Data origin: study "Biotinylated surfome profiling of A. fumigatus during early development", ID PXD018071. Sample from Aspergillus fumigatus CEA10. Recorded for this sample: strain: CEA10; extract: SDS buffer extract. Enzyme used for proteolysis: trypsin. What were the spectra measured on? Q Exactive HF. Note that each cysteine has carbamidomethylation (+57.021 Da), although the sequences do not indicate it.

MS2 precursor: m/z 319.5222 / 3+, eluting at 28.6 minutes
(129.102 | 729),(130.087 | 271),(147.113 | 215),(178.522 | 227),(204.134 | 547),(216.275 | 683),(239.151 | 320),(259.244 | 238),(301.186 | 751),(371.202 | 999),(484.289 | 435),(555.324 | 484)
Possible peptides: {"VRDIATPGK": "very strong, 99%"}
PTMs: none
Chemical formula: C41H73N13O13
Monoisotopic mass: 955.5451 Da
Intensity explained: 81%
Protein: Succinate dehydrogenase [ubiquinone] flavoprotein subunit, mitochondrial (SDH1, A0A229W382)
Taxon: Aspergillus fumigatus
Ions assigned:
- 129.102: y1-H2O+
- 130.087: y1-NH3+
- 147.113: y1+
- 204.134: y2+
- 239.151: b2-NH3+
- 301.186: y3+
- 371.202: b3+
- 484.289: b4+
- 555.324: b5+